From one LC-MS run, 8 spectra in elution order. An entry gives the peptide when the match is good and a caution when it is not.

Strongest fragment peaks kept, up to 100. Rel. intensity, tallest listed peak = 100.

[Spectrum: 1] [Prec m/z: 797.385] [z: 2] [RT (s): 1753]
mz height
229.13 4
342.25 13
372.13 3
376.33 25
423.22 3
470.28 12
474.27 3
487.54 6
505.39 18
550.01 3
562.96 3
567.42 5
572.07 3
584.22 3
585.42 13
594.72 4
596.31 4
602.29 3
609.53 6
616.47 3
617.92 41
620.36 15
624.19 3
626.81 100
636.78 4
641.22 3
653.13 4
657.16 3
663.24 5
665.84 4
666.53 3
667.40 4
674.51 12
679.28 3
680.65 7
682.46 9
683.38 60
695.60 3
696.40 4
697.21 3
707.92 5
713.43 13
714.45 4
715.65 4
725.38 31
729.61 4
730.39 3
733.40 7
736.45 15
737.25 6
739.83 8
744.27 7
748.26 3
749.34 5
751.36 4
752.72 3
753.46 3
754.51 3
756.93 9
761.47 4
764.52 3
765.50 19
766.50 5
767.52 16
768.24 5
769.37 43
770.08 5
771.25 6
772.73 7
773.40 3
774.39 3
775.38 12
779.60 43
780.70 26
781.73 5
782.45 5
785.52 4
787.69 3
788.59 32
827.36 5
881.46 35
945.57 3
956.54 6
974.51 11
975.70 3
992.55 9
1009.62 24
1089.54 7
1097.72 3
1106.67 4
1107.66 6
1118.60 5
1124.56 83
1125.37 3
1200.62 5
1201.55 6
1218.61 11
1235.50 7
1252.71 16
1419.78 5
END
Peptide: DLIQDQNM(+15.99)DEK(+229.16), probability 99%
Share of listed intensity explained: 57% | From protein: Pinin (PNN, Q9H307) | Order not fixed by the main ion series: D1-L2
Assigned peaks:
| m/z | ion |
|---|---|
| 626.81 | y8 2+ |
| 1124.56 | y7 |
| 683.38 | y9 2+ |
| 617.92 | y8-H2O 2+ |
| 881.46 | y5 |
| 788.59 | p-H2O 2+ |
| 376.33 | y1 |
| 1009.62 | y6 |
| 505.39 | y2 |
| 767.52 | y4 |
| 1252.71 | y8 |
| 620.36 | y3 |
| 342.25 | b3 |
| 585.42 | b5 |
| 713.43 | b6 |
| 674.51 | y9-H2O 2+ |
| 470.28 | b4 |
| 1218.61 | b10 |
| 974.51 | b8 |
| 992.55 | y6-NH3 |
| 1089.54 | b9 |
| 956.54 | b8-H2O |
| 1201.55 | b10-NH3 |
| 827.36 | b7 |
| 1200.62 | b10-H2O |
| 567.42 | b5-H2O |
| 696.40 | b6-NH3 |
| 229.13 | b2 |
| 714.45 | b6 isotope |
| 1125.37 | y7 isotope |
| 975.70 | b8 isotope |

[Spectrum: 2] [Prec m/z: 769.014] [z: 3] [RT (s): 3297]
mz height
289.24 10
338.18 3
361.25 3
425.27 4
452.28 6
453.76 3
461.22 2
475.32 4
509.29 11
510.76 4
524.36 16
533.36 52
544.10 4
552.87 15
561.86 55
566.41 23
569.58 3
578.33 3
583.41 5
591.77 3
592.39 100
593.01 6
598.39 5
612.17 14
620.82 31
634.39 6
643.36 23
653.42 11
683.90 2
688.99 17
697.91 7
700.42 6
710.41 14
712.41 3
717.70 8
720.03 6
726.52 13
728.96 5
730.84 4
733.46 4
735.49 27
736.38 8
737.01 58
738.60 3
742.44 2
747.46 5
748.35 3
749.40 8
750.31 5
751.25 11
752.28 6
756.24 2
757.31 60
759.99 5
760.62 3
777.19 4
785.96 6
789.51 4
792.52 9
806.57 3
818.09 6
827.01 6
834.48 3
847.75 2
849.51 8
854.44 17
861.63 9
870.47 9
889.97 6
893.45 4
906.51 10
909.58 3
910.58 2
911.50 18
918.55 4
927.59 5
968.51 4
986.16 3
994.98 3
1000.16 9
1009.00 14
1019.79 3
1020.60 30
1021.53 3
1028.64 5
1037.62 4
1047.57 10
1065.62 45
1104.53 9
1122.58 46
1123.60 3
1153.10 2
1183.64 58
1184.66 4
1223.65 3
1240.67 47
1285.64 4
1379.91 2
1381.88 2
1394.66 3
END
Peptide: (+229.16)-MGGPYGGGNYGPGGSGGSGGYGGR, probability 99%
Share of listed intensity explained: 76% | From protein: Heterogeneous nuclear ribonucleoproteins A2/B1 (HNRNPA2B1, P22626) | Order not fixed by the main ion series: P4-Y5, S15-G16, G23-R24
Assigned peaks:
| m/z | ion |
|---|---|
| 592.39 | b10 2+ |
| 757.31 | y18 2+ |
| 1183.64 | b10 |
| 561.86 | y14 2+ |
| 533.36 | y13 2+ |
| 1240.67 | b11 |
| 1122.58 | y14 |
| 1065.62 | y13 |
| 1020.60 | b9 |
| 735.49 | b5 |
| 643.36 | y15 2+ |
| 566.41 | y6 |
| 911.50 | y11 |
| 854.44 | y10 |
| 688.99 | b13-H2O 2+ |
| 524.36 | y13-H2O 2+ |
| 552.87 | y14-H2O 2+ |
| 1009.00 | b21 2+ |
| 710.41 | y8 |
| 726.52 | b14 2+ |
| 509.29 | y5 |
| 653.42 | y7 |
| 1047.57 | y13-H2O |
| 289.24 | y3 |
| 906.51 | b8 |
| 1000.16 | b21-H2O 2+ |
| 1104.53 | y14-H2O |
| 861.63 | b18-H2O 2+ |
| 792.52 | b6 |
| 870.47 | b18 2+ |
| 736.38 | b5 isotope |
| 849.51 | b7 |
| 749.40 | y9-H2O |
| 697.91 | b13 2+ |
| 700.42 | y16 2+ |
| 785.96 | y19 2+ |
| 827.01 | b17 2+ |
| 452.28 | y4 |
| 927.59 | b20 2+ |
| 728.96 | y17 2+ |
| 750.31 | y9-H2O isotope |
| 1037.62 | b22 2+ |
| 968.51 | y12 |
| 475.32 | b3 |
| 1285.64 | y15 |
| 893.45 | y11-H2O |
| 1184.66 | b10 isotope |
| 1394.66 | b13 |
| 1223.65 | b11-NH3 |
| 1021.53 | b9 isotope |
| 1123.60 | y14 isotope |
| 361.25 | b1 |

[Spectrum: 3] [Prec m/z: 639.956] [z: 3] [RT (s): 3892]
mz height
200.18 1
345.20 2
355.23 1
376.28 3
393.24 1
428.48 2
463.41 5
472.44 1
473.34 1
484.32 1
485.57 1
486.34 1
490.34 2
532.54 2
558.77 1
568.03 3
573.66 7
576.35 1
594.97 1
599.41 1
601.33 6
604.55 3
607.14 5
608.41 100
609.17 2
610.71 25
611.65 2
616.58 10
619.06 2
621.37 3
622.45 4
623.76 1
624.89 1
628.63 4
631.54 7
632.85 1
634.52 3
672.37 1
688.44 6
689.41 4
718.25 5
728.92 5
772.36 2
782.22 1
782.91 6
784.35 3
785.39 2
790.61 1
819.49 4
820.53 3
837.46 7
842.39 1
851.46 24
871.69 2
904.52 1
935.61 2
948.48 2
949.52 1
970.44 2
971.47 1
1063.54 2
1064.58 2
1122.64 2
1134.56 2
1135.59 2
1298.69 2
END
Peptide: (+229.16)-LESEMEDAYHEHQA, probability 90%
Share of listed intensity explained: 17% | From protein: Splicing factor, proline- and glutamine-rich (SFPQ, P23246) | Order not fixed by the main ion series: L1-E4, E6-D7, H10-Q13
Assigned peaks:
| m/z | ion |
|---|---|
| 610.71 | b13 3+ |
| 837.46 | y7-H2O |
| 688.44 | b4 |
| 819.49 | b5 |
| 621.37 | y5 |
| 784.35 | y6 |
| 1063.54 | b7 |
| 428.48 | y7 2+ |
| 785.39 | y6 isotope |

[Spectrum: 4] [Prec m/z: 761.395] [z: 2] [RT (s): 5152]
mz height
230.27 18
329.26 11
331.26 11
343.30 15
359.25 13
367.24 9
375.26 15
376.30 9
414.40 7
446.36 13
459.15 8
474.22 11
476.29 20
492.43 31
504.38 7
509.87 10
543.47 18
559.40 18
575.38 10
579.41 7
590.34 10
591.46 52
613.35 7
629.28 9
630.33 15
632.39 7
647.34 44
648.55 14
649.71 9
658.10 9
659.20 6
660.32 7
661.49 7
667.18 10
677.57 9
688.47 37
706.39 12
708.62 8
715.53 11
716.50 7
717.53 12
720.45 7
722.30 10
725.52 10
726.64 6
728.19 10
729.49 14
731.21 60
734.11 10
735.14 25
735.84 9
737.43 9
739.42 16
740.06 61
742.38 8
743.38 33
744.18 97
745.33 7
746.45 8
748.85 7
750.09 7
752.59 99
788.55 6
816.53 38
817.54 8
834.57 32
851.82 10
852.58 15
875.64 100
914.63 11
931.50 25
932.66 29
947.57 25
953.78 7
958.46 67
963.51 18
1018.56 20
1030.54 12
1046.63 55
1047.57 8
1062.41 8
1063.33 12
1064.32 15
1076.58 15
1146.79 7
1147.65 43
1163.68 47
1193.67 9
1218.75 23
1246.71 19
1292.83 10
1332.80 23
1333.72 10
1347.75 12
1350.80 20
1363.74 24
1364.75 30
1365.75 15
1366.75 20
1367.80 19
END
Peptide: (+229.16)-ESLQ(+0.98)QMAEVTR, probability 99%
Share of listed intensity explained: 28% | From protein: Glucosidase 2 subunit beta (PRKCSH, P14314) | Order not fixed by the main ion series: none
Assigned peaks:
| m/z | ion |
|---|---|
| 752.59 | p-H2O 2+ |
| 1163.68 | y10 |
| 1147.65 | b8 |
| 816.53 | b5 |
| 688.47 | b4 |
| 834.57 | y7 |
| 947.57 | b6 |
| 1218.75 | a9 |
| 1018.56 | b7 |
| 1246.71 | b9 |
| 559.40 | b3 |
| 963.51 | y8 |
| 375.26 | y3 |
| 1076.58 | y9 |
| 359.25 | b1 |
| 446.36 | b2 |
| 1347.75 | b10 |
| 706.39 | y6 |
| 331.26 | a1 |
| 575.38 | y5 |
| 817.54 | b5 isotope |
| 660.32 | a4 |
| 504.38 | y4 |
| 788.55 | a5 |

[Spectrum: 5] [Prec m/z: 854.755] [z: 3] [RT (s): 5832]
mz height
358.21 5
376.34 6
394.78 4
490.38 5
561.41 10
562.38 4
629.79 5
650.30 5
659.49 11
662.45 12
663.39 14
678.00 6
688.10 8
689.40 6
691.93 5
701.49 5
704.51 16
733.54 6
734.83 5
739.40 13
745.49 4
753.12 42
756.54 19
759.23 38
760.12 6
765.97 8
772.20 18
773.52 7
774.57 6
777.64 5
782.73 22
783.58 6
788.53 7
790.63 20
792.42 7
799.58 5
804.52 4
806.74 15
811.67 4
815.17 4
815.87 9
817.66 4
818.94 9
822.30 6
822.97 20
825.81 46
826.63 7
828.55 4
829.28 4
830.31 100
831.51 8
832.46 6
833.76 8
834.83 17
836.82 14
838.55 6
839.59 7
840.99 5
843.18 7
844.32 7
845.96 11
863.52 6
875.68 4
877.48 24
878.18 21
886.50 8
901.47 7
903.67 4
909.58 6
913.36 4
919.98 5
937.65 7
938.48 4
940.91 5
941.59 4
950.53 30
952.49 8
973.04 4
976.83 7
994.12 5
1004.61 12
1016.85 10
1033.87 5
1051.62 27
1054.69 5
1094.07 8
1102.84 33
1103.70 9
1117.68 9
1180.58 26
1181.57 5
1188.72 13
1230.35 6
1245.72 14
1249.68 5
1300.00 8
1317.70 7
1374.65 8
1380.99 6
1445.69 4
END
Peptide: (+229.16)-QPYAVSELAGHQ(+0.98)TSAESWGTGR, probability 99%
Share of listed intensity explained: 27% | From protein: Large ribosomal subunit protein uL4 (RPL4, P36578) | Order not fixed by the main ion series: W18-R22
Assigned peaks:
| m/z | ion |
|---|---|
| 1102.84 | y21 2+ |
| 950.53 | y9 |
| 1051.62 | y10 |
| 1180.58 | y11 |
| 756.54 | b12 2+ |
| 663.39 | y6 |
| 1245.72 | b10 |
| 1188.72 | b9 |
| 1004.61 | b7 |
| 659.49 | y12 2+ |
| 1117.68 | b8 |
| 1374.65 | y13 |
| 788.53 | b5 |
| 1317.70 | y12 |
| 937.65 | y18 2+ |
| 792.42 | y7 |
| 863.52 | y8 |
| 689.40 | b4 |
| 691.93 | b11 2+ |
| 358.21 | b1 |
| 1181.57 | y11 isotope |
| 994.12 | b17 2+ |
| 1054.69 | y20 2+ |
| 973.04 | y19 2+ |
| 1445.69 | y14 |
| 875.68 | b6 |

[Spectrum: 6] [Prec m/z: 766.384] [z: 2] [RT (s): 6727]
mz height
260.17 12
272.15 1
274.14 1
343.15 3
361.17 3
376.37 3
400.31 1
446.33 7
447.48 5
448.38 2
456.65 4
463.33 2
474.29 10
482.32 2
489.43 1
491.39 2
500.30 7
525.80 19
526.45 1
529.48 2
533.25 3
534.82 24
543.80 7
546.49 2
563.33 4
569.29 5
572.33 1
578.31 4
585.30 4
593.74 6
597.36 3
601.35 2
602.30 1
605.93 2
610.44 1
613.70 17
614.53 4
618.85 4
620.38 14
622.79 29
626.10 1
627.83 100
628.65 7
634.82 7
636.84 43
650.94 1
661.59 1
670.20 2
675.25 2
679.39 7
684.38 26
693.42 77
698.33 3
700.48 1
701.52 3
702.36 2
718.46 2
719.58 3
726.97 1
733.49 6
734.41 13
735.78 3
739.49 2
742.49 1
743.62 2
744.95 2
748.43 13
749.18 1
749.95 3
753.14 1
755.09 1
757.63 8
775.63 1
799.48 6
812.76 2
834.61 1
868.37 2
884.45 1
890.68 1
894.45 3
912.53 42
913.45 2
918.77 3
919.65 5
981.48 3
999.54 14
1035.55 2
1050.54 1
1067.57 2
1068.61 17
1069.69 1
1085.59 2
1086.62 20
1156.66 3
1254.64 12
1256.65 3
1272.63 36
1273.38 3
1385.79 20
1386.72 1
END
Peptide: (+229.16)-HDDTTISSWLQ, probability 99%
Share of listed intensity explained: 65% | From protein: THO complex subunit 2 (THOC2, Q8NI27) | Order not fixed by the main ion series: H1-D2
Assigned peaks:
| m/z | ion |
|---|---|
| 627.83 | b9-H2O 2+ |
| 693.42 | b10 2+ |
| 636.84 | b9 2+ |
| 912.53 | b6 |
| 1272.63 | b9 |
| 684.38 | b10-H2O 2+ |
| 534.82 | b8-H2O 2+ |
| 1086.62 | b8 |
| 1385.79 | b10 |
| 1068.61 | b8-H2O |
| 620.38 | y5 |
| 999.54 | b7 |
| 1254.64 | b9-H2O |
| 260.17 | y2 |
| 757.63 | p-H2O 2+ |
| 446.33 | y3 |
| 733.49 | y6 |
| 799.48 | b5 |
| 569.29 | a3 |
| 894.45 | b6-H2O |
| 533.25 | y4 |
| 698.33 | b4 |
| 597.36 | b3 |
| 981.48 | b7-H2O |
| 482.32 | b2 |
| 913.45 | b6 isotope |
| 1069.69 | b8-H2O isotope |
| 1386.72 | b10 isotope |

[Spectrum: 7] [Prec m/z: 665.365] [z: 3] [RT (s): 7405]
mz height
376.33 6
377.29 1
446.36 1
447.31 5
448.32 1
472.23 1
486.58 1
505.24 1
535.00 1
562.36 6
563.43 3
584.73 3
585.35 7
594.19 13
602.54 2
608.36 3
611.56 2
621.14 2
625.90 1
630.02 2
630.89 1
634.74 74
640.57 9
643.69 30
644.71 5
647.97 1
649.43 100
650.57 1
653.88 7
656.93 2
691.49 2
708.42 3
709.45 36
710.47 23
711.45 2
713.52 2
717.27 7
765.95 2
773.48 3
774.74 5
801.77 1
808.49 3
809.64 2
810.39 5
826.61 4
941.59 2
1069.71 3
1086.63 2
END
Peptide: (+229.16)-QVAMNPTNTVFDAK(+229.16), probability 90%
Share of listed intensity explained: 45% | From protein: Heat shock cognate 71 kDa protein (HSPA8, P11142) | Order not fixed by the main ion series: Q1-N5, P6-T9
Assigned peaks:
| m/z | ion |
|---|---|
| 634.74 | b10-H2O 2+ |
| 709.45 | y4 |
| 643.69 | b10 2+ |
| 594.19 | b9 2+ |
| 562.36 | y3 |
| 376.33 | y1 |
| 447.31 | y2 |
| 773.48 | b5 |
| 563.43 | y3 isotope |
| 808.49 | y5 |
| 377.29 | y1 isotope |
| 448.32 | y2 isotope |

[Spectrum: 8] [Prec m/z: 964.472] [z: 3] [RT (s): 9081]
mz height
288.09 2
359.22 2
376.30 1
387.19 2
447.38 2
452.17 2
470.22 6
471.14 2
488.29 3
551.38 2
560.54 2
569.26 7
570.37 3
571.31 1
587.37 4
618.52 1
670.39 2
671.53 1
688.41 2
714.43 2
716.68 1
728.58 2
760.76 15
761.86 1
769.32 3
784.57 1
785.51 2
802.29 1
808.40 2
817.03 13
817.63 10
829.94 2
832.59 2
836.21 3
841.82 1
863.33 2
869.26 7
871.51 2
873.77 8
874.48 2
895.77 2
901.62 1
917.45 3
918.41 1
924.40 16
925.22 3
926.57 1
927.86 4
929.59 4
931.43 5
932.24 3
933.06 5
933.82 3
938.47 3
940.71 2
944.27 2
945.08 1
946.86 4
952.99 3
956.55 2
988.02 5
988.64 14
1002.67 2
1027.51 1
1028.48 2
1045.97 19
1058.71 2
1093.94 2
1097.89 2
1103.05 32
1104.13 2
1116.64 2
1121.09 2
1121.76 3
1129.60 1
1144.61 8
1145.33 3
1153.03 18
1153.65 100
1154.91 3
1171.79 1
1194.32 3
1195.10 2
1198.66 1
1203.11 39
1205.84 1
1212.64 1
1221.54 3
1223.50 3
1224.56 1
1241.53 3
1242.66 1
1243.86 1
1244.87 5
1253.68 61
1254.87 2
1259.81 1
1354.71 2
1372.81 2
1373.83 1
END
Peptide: DGDVTVTNDGATILSMM(+15.99)DVDHQIAK(+229.16), probability 55%; DGDVTVTNDGATILSM(+15.99)MDVDHQIAK(+229.16), probability 40%
Positional isomers that this scan does not fully resolve.
From protein: T-complex protein 1 subunit epsilon (CCT5, P48643)
Assigned peaks under the best match:
| m/z | ion |
|---|---|
| 1045.97 | y17 2+ |
| 1153.03 | y19 2+ |
| 924.40 | y14 2+ |
| 760.76 | y11 2+ |
| 817.03 | y12 2+ |
| 873.77 | y13 2+ |
| 569.26 | b6-H2O |
| 470.22 | b5-H2O |
| 988.02 | y16 2+ |
| 587.37 | b6 |
| 917.45 | b9 |
| 570.37 | b6-H2O isotope |
| 488.29 | b5 |
| 1241.53 | b13-H2O |
| 387.19 | b4 |
| 288.09 | b3 |
| 447.38 | y2 |
| 471.14 | b5-H2O isotope |
| 1242.66 | b13-H2O isotope |
| 918.41 | b9 isotope |

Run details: This one is from Homo sapiens. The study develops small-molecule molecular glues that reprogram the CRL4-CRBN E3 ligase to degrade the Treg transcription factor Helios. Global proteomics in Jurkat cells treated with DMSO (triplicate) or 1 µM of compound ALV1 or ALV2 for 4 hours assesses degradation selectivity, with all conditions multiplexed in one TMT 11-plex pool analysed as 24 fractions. Conditions of this sample: run type: fraction series; strain: Jurkat; material: cells; health: T-cell acute lymphoblastic leukemia cell line; time: 4 hours; tmt channels: vehicle (DMSO) x3, ALV1 1 µM, ALV2 1 µM; fraction: 19. Digest: trypsin. Which instrument and fragmentation? Orbitrap Fusion Lumos and CID. Fragment masses are of low resolution, good to about 0.5 m/z.